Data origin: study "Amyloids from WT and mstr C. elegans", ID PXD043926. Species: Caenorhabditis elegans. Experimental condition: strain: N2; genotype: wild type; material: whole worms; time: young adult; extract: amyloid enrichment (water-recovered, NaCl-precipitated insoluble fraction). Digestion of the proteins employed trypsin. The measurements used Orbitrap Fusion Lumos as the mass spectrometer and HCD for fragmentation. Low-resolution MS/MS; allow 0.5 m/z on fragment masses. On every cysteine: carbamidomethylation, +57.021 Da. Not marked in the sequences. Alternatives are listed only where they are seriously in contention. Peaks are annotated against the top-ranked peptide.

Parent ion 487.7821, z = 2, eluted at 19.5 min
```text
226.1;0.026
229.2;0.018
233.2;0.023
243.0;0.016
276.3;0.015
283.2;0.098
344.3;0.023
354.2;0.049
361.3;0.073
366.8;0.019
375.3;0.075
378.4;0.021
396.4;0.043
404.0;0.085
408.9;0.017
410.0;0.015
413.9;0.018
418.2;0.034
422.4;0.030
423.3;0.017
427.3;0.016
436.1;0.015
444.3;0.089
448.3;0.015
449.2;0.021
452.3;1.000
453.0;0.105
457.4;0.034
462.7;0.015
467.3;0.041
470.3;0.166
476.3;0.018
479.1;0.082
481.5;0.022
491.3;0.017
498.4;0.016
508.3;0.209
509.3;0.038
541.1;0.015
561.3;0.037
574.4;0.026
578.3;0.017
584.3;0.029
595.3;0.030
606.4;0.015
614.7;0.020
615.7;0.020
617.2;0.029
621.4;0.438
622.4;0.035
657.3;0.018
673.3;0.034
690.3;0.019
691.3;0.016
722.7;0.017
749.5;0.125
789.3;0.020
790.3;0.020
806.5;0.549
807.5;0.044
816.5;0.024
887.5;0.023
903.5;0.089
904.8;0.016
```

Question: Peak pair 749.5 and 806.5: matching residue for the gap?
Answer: The step is 57.0; glycine (G) has residue mass 57.0 and matches it.

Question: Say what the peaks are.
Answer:
| m/z | ion |
|---|---|
| 226.1 | b(3) |
| 344.3 | y(2)-NH3 |
| 354.2 | b(4) |
| 361.3 | y(2) |
| 375.3 | y(5)(2+) |
| 404.0 | y(6)(2+) |
| 452.3 | y(7)(2+) |
| 467.3 | b(5) |
| 479.1 | parent-H2O(2+) |
| 508.3 | y(3) |
| 509.3 | y(3) M+1 |
| 621.4 | y(4) |
| 622.4 | y(4) M+1 |
| 749.5 | y(5) |
| 806.5 | y(6) |
| 807.5 | y(6) M+1 |
| 903.5 | y(7) |

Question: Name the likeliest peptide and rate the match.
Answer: APGKIFWR 0.99

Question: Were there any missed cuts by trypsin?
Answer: n = 1; after K4.

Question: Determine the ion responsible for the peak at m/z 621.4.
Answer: m/z 621.4 is due to y(4), that is, the last 4 residues (IFWR), charge 1+.

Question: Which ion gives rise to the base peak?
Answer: m/z 452.3: y(7)(2+), the last 7 residues (PGKIFWR), charge 2+.